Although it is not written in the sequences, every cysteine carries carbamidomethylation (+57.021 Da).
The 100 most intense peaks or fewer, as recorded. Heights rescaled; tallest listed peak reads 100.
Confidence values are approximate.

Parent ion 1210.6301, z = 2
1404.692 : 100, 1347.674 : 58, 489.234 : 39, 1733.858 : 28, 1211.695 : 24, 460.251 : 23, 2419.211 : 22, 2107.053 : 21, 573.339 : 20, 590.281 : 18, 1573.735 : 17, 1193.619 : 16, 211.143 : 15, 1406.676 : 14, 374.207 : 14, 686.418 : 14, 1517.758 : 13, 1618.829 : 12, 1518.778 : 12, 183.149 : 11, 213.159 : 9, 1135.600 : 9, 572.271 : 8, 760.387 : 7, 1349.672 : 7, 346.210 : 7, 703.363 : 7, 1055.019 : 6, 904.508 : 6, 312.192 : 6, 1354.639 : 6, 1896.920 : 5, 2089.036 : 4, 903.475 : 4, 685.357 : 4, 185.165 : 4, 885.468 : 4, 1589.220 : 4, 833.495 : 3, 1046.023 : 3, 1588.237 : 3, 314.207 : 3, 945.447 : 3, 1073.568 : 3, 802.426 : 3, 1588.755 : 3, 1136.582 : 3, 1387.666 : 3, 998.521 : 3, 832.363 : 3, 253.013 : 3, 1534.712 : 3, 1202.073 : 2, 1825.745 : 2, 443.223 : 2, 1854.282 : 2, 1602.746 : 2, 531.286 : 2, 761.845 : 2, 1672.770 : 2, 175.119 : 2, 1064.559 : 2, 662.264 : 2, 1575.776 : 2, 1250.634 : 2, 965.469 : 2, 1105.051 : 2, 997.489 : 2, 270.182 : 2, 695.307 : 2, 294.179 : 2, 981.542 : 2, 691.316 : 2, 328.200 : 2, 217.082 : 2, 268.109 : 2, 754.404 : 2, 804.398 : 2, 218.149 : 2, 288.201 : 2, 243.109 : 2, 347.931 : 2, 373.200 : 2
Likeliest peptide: VITPLYDTLGPDACAFIINQAK
Assignment confidence: firm, 99%
Other contenders: -
Calculated mass: 2419.2457 Da | Explained intensity: 69% | Backbone bonds with an ion: 18 of 21 | Source protein: Long-chain-fatty-acid--CoA ligase (NEMVEDRAFT_v1g239941, A7RQC0) | Location: 162-183 | Organism: Nematostella vectensis | Measured neutral mass: 2419.246 Da | Residues the ladder does not order: V1-I2, P4-L5, A21-K22
Ions assigned:
y13: 1404.692
y12: 1347.674
int(PLYD): 489.234
y16: 1733.858
y4: 460.251
y19: 2107.053
y5: 573.339
int(PLYDT): 590.281
int(PL): 211.143
int(PLY): 374.207
y6: 686.418
y14: 1517.758
y15: 1618.829
int(PL-CO): 183.149
b2: 213.159
y10: 1135.600
y3: 346.210
int(PLYDTL): 703.363
y8: 904.508
int(ITP): 312.192
y17: 1896.920
y19-H2O: 2089.036
b8: 903.475
a2: 185.165
b8-H2O: 885.468
y7: 833.495
b3: 314.207
b10: 1073.568
b7: 802.426
y13-NH3: 1387.666
y4-NH3: 443.223
y9: 1064.559
int(PDACAF): 662.264
y11: 1250.634
int(ITP-H2O): 294.179
y3-H2O: 328.200
int(DT): 217.082
y2: 218.149
int(NQ): 243.109

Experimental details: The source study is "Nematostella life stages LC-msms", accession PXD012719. Sample organism: Nematostella vectensis. Protein digestion was performed with trypsin. Mass spectrometer: Q Exactive. Note that fragments of known charge are reported as if singly charged.